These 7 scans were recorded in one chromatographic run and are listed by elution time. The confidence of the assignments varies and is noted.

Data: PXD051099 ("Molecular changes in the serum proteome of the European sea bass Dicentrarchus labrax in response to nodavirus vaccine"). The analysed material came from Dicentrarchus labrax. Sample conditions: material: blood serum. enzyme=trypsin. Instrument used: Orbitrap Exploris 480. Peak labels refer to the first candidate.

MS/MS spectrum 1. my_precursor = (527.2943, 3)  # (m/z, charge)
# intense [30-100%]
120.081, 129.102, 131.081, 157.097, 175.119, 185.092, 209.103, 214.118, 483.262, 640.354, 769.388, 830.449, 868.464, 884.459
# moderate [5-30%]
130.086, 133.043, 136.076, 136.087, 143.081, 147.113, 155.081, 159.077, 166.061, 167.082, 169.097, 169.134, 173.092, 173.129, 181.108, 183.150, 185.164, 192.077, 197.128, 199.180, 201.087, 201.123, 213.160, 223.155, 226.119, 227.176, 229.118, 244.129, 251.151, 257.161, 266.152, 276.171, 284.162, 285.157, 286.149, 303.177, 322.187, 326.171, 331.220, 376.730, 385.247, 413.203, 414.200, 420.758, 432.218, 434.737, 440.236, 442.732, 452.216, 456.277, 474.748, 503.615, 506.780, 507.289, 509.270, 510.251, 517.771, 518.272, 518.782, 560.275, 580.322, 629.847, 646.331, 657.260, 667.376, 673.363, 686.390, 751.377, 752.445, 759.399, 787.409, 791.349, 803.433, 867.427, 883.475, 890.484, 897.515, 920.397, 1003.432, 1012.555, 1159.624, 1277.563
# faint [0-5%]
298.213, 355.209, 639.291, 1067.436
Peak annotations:
175.119 y1
303.177 y2
432.218 y3
560.275 y4
673.363 y5
787.409 y6
884.459 y7
442.732 y7^2
1012.555 y8
506.780 y8^2
1159.624 y9
629.847 y10^2
686.390 y11^2
503.615 y12^3
209.103 b2
322.187 b3
286.149 y2-NH3
867.427 y7-NH3
890.484 b8-NH3
181.108 a2
120.081 immonium F
Peptide call: AHIVFKPNLQQ[+0.9840]QR
Assignment confidence: 95%
Competing matches: none
Precursor mass error: -1.3 ppm; Matched intensity: 25%; Neutral mass: 1578.861 Da; Order taken from the database: none

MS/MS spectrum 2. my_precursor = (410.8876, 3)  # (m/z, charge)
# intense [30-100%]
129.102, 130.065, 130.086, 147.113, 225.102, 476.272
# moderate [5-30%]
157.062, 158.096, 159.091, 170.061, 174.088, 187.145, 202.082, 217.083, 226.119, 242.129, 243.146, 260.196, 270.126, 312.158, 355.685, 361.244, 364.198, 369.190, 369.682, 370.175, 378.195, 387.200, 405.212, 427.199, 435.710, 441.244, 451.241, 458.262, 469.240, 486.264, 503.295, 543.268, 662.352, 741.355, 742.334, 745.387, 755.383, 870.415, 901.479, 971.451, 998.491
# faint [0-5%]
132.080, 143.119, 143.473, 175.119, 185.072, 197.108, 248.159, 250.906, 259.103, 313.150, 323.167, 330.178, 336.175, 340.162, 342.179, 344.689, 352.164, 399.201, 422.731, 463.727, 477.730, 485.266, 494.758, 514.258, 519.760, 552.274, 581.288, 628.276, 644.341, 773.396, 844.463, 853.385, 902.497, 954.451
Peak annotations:
147.113 y1
260.196 y2
361.244 y3
476.272 y4
662.352 y5
745.387 y6
844.463 y7
422.731 y7^2
901.479 y8
451.241 y8^2
494.758 y9^2
243.146 b2
330.178 b3
387.200 b4
486.264 b5
755.383 b7
378.195 b7^2
870.415 b8
435.710 b8^2
971.451 b9
129.102 y1-H2O
130.086 y1-NH3
458.262 y4-H2O
644.341 y5-H2O
323.167 y5-NH3^2
364.198 y6-H2O^2
543.268 y10-NH3^2
226.119 b2-NH3
313.150 b3-NH3
369.190 b4-H2O
370.175 b4-NH3
469.240 b5-NH3
552.274 b6-NH3
369.682 b7-NH3^2
853.385 b8-NH3
427.199 b8-NH3^2
405.212 precursor-NH3^3
174.088 int. NS-CO
202.082 int. NS
217.083 int. DT
242.129 int. T[-18.0106]W-CO
259.103 int. NSG
270.126 int. T[-18.0106]W
159.091 immonium W
Peptide call: KNSGVT[-18.0106]WDTLK
Assignment confidence: 90%
Competing matches: none
Precursor mass error: +0.4 ppm; Matched intensity: 72%; Neutral mass: 1229.641 Da; Order taken from the database: K1-N2

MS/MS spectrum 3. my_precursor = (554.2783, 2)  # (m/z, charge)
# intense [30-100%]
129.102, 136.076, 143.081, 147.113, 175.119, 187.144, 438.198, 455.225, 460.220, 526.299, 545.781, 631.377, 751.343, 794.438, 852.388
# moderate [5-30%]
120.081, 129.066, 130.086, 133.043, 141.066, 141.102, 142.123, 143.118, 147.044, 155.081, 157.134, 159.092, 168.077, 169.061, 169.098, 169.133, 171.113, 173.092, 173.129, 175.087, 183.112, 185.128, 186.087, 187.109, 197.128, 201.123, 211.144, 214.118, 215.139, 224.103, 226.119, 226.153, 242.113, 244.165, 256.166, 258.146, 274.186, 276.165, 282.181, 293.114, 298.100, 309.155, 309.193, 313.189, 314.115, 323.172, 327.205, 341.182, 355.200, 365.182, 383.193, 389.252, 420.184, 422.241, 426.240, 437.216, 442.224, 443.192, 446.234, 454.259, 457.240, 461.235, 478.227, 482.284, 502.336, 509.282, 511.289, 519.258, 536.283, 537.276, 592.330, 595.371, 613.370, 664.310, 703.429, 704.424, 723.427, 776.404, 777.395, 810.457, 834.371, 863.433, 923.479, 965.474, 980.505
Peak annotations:
147.113 y1
478.227 y3
664.310 y4
751.343 y5
852.388 y6
965.474 y7
143.081 b2
256.166 b3
129.102 y1-H2O
130.086 y1-NH3
258.146 y2-H2O
460.220 y3-H2O
834.371 y6-H2O
426.240 b5-H2O
159.092 immonium W
Peptide call: AAITSWW[+15.9949]EK
Assignment confidence: 75%
Competing matches: something else (confidence 25%)
Neutral mass: 1106.542 Da

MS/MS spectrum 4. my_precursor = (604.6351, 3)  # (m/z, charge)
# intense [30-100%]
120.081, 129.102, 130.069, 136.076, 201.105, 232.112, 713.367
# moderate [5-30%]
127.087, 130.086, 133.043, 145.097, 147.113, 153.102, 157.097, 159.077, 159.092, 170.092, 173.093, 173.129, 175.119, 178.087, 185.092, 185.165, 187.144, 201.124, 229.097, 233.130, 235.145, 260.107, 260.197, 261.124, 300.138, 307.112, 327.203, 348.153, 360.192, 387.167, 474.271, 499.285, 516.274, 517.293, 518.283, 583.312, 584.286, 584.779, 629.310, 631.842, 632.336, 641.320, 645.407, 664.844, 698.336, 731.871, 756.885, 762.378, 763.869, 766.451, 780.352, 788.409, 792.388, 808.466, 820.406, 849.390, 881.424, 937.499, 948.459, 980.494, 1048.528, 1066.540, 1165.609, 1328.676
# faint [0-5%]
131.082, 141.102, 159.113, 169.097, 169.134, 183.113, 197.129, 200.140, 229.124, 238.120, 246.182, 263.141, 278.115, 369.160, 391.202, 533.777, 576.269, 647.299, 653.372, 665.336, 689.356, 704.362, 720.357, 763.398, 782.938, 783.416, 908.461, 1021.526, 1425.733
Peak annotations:
147.113 y1
260.197 y2
517.293 y4
808.466 y6
937.499 y7
1066.540 y8
533.777 y8^2
1165.609 y9
583.312 y9^2
1328.676 y10
664.844 y10^2
1425.733 y11
713.367 y11^2
756.885 y12^2
792.388 y13^2
229.097 b2
300.138 b3
387.167 b4
129.102 y1-H2O
130.086 y1-NH3
499.285 y4-H2O
1048.528 y8-H2O
704.362 y11-H2O^2
369.160 b4-H2O
201.105 a2
348.153 int. SPY
360.192 int. PYV
136.076 immonium Y
Peptide call: [+26.0157]-AMASPYVEEYKEQLK
Assignment confidence: 85%
Competing matches: something else (confidence 15%)
Precursor mass error: +1.3 ppm; Matched intensity: 45%; Neutral mass: 1810.883 Da; Order taken from the database: A1-M2, Y10-K11, E12-Q13

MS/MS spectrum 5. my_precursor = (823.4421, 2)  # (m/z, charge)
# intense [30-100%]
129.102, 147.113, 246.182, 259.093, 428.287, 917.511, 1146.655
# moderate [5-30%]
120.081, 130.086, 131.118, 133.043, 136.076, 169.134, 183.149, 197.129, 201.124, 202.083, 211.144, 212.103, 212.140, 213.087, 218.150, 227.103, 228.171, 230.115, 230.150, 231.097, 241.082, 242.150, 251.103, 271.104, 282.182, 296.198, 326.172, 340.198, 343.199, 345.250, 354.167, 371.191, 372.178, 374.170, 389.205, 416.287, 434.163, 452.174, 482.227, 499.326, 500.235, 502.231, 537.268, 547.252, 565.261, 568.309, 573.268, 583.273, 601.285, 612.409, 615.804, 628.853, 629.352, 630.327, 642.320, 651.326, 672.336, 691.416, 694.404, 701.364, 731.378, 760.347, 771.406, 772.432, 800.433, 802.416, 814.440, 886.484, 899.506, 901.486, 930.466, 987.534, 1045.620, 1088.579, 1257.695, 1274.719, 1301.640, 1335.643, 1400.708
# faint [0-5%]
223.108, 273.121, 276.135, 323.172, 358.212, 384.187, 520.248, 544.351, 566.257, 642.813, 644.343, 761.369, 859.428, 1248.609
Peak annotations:
147.113 y1
246.182 y2
345.250 y3
416.287 y4
544.351 y5
691.416 y6
917.511 y8
1146.655 y10
1274.719 y11
694.404 y12^2
259.093 b2
372.178 b3
500.235 b4
601.285 b5
615.804 b10^2
1301.640 b11
651.326 b11^2
1400.708 b12
129.102 y1-H2O
130.086 y1-NH3
228.171 y2-H2O
899.506 y8-H2O
1257.695 y11-NH3
628.853 y11-H2O^2
629.352 y11-NH3^2
241.082 b2-H2O
354.167 b3-H2O
482.227 b4-H2O
583.273 b5-H2O
642.320 b11-H2O^2
642.813 b11-NH3^2
231.097 a2
814.440 precursor-H2O^2
212.103 int. QT-H2O
212.140 int. TK-H2O
227.103 int. PE
230.115 int. QT
230.150 int. TK
242.150 int. LQ
276.135 int. FQ
340.198 int. QTK-H2O
343.199 int. LQT
358.212 int. QTK
371.191 int. ELQ
374.170 int. PEF
502.231 int. PEFQ
573.268 int. PEFQA
672.336 int. PEFQAV
120.081 immonium F
Peptide call: EELQTKPEFQAVVK
Assignment confidence: 99%
Competing matches: none
Precursor mass error: -1.6 ppm; Matched intensity: 64%; Neutral mass: 1644.870 Da; Termini: one end was not made by the enzyme; Order taken from the database: P7-E8

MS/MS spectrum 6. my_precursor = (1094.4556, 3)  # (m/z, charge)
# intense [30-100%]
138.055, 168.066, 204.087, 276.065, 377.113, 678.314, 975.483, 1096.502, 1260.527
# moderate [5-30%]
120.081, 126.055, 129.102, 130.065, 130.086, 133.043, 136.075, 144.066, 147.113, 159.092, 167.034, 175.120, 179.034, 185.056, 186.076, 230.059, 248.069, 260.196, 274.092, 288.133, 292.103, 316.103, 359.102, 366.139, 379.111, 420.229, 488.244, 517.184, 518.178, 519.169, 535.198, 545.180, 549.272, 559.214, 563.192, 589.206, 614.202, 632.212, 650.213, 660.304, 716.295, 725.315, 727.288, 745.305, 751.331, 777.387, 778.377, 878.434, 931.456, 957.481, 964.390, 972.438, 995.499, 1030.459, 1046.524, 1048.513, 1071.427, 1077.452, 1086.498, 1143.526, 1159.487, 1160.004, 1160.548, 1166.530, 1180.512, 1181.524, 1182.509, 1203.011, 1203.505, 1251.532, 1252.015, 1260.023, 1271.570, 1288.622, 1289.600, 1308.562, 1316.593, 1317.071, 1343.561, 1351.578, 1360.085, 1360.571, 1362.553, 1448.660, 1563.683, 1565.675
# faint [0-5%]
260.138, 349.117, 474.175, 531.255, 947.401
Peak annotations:
147.113 y1
260.196 y2
420.229 y3
549.272 y4
678.314 y5
777.387 y6
878.434 y7
975.483 y8
488.244 y8^2
1046.524 y9
1160.548 y10
1288.622 y11
1448.660 y12
1563.683 y13
1159.487 y21^2
1203.011 y22^2
1260.023 y23^2
1316.593 y24^2
1360.085 y25^2
276.065 b2
377.113 b3
563.192 b4
650.213 b5
964.390 b8
129.102 y1-H2O
130.086 y1-NH3
531.255 y4-H2O
660.304 y5-H2O
957.481 y8-H2O
1143.526 y10-NH3
1251.532 y23-NH3^2
1351.578 y25-NH3^2
359.102 b3-H2O
545.180 b4-H2O
632.212 b5-H2O
745.305 b6-H2O
133.043 a1
248.069 a2
349.117 a3
535.198 a4
260.138 int. TW-CO
288.133 int. TW
474.175 int. C[+57.0215]QNA
716.295 int. PTVEEC[+57.0215]
159.092 immonium W
1203.505 y22^2 13C
1260.527 y23^2 13C
Peptide call: C[+57.0215]DTWSINSMGADGTTVDC[+57.0215]QNAPTVEEC[+57.0215]LK + a sodium ion in place of a proton (+21.982 Da) (site open)
Assignment confidence: 90%
Competing matches: none
Neutral mass: 3280.345 Da

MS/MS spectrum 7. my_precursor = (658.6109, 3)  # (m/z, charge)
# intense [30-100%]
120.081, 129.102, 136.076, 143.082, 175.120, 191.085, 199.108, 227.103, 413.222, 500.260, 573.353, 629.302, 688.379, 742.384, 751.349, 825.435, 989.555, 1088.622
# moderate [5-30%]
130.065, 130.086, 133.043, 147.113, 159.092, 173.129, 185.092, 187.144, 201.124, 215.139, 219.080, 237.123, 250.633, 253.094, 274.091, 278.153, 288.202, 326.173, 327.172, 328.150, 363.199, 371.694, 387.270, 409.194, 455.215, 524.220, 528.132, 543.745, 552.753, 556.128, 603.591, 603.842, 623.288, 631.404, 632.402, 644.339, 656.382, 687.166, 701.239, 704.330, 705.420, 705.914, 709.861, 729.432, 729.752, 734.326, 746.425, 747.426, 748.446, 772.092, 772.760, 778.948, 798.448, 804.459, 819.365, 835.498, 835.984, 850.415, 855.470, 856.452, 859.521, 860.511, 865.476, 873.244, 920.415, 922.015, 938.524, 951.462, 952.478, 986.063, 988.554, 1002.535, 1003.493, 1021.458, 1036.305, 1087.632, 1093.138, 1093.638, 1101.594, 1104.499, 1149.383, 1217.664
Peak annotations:
175.120 y1
288.202 y2
387.270 y3
573.353 y4
688.379 y5
825.435 y6
413.222 y6^2
938.524 y7
1101.594 y8
644.339 y9^2
709.861 y10^2
556.128 b4
687.166 b5
873.244 b6
1036.305 b7
1149.383 b8
701.239 b10^2
528.132 a4
133.043 immonium C(cam)
136.076 immonium Y
159.092 immonium W
Peptide call: C[+39.9949]DC[+57.0215]HMWYLHDWVLR
Assignment confidence: 70%
Competing matches: something else (confidence 30%)
Neutral mass: 1972.811 Da